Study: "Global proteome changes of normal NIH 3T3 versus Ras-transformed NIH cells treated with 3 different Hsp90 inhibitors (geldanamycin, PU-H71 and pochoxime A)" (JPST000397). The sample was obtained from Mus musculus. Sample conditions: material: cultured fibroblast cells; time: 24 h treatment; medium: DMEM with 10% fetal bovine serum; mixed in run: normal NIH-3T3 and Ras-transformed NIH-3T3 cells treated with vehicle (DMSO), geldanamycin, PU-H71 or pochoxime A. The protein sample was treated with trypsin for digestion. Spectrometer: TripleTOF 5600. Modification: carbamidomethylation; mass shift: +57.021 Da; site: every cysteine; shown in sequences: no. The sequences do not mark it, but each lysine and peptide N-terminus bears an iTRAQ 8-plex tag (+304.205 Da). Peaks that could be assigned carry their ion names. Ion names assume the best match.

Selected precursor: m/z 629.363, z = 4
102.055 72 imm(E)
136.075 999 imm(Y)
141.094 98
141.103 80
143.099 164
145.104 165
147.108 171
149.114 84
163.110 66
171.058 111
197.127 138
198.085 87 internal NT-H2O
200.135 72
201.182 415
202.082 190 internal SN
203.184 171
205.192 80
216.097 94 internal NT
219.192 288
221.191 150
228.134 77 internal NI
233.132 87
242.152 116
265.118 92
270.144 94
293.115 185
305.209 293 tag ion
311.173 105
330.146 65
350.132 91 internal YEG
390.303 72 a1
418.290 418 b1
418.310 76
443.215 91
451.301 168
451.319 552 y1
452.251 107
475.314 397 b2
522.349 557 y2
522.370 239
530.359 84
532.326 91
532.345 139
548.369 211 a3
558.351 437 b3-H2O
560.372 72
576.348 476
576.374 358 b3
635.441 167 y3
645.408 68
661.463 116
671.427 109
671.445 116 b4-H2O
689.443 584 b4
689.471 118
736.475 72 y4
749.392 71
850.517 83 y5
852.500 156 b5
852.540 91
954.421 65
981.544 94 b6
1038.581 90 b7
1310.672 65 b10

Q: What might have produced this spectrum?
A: {"IGTIYEGASNIQLNTIAK": 0.99}

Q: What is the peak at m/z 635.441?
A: mz=635.441; ion=y3; description=the last 3 residues (IAK), charge 1+

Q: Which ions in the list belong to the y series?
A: y1, y2, y3, y4 and y5.